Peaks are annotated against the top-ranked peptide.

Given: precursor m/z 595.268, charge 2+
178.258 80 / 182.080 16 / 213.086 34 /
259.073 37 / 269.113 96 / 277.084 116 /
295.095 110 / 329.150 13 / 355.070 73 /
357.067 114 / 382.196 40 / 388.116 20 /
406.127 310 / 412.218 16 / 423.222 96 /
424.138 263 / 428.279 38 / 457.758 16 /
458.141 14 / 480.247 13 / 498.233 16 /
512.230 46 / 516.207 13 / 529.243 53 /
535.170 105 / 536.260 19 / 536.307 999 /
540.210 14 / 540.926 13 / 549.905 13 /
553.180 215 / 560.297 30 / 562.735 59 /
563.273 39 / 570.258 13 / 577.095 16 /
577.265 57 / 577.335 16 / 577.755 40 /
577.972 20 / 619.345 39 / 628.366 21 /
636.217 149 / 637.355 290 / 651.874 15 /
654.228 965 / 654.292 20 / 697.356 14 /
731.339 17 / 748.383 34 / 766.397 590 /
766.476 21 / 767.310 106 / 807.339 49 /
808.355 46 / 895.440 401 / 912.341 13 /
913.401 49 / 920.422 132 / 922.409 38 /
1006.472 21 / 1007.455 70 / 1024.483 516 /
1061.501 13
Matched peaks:
295.095 y2 +EM(+15.99)
424.138 y3 +E
553.180 y4 +E
654.228 y5 +T
767.310 y6 +I
423.222 b4
536.307 b5 +I
637.355 b6 +T
766.397 b7 +E
895.440 b8 +E
1024.483 b9 +E
277.084 y2-H2O
406.127 y3-H2O
535.170 y4-H2O
636.217 y5-H2O
619.345 b6-H2O
748.383 b7-H2O
1006.472 b9-H2O
213.086 internal PD
Possible identities: {"LPPDITEEEM(+15.99)": 0.95}
Molecular formula: C50H80N10O21S
Theoretical neutral mass: 1188.5220 Da
Share of listed intensity explained: 77%
Protein: Non-POU domain-containing octamer-binding protein (NONO, Q15233)
Protein's organism: Homo sapiens
Residues the ladder does not order: L1-D4

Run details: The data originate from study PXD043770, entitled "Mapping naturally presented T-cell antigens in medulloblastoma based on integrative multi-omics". Organism of origin: Homo sapiens. The sample: material: brain tumor tissue; clinical group: medulloblastoma; extract: HLA class I immunoprecipitation (W6/32). The peptides went into the measurement without being digested by a protease. Data were collected with CID fragmentation on Orbitrap Fusion Lumos.